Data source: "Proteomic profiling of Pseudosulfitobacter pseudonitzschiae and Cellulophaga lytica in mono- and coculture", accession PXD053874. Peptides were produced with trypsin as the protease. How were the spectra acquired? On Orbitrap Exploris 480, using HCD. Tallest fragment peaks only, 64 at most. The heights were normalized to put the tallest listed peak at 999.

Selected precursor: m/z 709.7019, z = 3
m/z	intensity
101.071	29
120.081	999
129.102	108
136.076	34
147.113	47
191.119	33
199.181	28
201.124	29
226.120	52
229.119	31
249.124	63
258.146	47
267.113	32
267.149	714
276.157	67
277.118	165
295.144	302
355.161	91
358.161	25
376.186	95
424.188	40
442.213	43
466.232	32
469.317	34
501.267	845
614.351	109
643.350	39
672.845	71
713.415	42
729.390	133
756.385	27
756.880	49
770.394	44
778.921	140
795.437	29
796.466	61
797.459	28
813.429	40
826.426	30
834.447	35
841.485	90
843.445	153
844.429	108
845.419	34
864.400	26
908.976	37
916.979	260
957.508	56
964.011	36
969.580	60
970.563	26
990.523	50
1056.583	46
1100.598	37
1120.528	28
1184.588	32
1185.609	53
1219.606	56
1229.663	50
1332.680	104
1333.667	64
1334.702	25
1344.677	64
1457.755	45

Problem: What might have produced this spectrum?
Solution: FFFEVLDEMKQVIPQEK 0.99

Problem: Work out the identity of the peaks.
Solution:
| m/z | ion |
|---|---|
| 120.08 | F immonium |
| 501.27 | y4 |
| 267.15 | a2 |
| 295.14 | b2 |
| 916.98 | y15(2+) |
| 277.12 | internal-FE |
| 843.45 | y14(2+) |
| 778.92 | y13(2+) |
| 729.39 | y12(2+) |
| 614.35 | y5 |
| 129.10 | y1-H2O |
| 376.19 | internal-FEV |
| 355.16 | internal-PQE |
| 841.49 | y7 |
| 672.85 | y11(2+) |
| 276.16 | y2 |
| 1344.68 | y11 |
| 249.12 | internal-FE-CO |
| 969.58 | y8 |
| 226.12 | internal-PQ |
| 990.52 | y16(2+) |
| 1229.66 | y10 |
| 258.15 | y2-H2O |
| 147.11 | y1 |
| 1457.76 | y12 |
| 442.21 | b3 |
| 713.42 | y6 |
| 424.19 | internal-FFE |
| 1100.60 | y9 |
| 834.45 | y14-H2O(2+) |
| 469.32 | internal-KQVI |
| 229.12 | internal-EV |
| 201.12 | internal-EV-CO |
| 101.07 | Q immonium |
| 358.16 | internal-LDE |

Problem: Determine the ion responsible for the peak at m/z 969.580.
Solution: It is y8 at m/z 969.580: the last 8 residues (KQVIPQEK), charge 1+.

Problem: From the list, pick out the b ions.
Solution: b2 and b3.

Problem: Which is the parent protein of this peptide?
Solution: 12-oxophytodienoate reductase (Celly_2878, F0RBP5, Cellulophaga lytica), residues 208 to 224.